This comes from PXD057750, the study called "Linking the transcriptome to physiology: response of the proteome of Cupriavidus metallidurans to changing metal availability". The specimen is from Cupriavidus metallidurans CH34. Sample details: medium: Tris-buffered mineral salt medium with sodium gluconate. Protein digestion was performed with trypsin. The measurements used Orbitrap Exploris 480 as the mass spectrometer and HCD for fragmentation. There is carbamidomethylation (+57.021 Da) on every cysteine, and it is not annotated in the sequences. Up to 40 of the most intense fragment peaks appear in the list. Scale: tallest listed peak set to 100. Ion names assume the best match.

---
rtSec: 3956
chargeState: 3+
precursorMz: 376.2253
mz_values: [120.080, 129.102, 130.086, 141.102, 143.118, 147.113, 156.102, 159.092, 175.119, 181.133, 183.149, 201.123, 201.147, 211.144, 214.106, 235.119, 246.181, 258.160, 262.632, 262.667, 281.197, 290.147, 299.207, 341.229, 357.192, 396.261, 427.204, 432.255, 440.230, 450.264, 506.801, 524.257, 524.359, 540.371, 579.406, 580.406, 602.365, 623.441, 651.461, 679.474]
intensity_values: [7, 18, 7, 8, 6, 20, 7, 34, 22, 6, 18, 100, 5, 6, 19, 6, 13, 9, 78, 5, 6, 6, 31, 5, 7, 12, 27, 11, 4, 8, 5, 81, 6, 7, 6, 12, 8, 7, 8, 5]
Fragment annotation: 147.113 = y1, 246.181 = y2, 432.255 = y3, 602.365 = y5, 299.207 = b3, 396.261 = b4, 129.102 = y1-H2O, 130.086 = y1-NH3, 281.197 = b3-H2O, 141.102 = b3-H2O++, 357.192 = int. GLW, 159.092 = imm(W)
Sequences that fit:
- KGIPEGLWVK (prob. 99%)
Mods: none; Calculated monoisotopic mass: 1125.6546 Da; Bond coverage: 6 of 9; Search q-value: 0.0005; Residues whose order the peaks leave open: K1-I3, G6-L7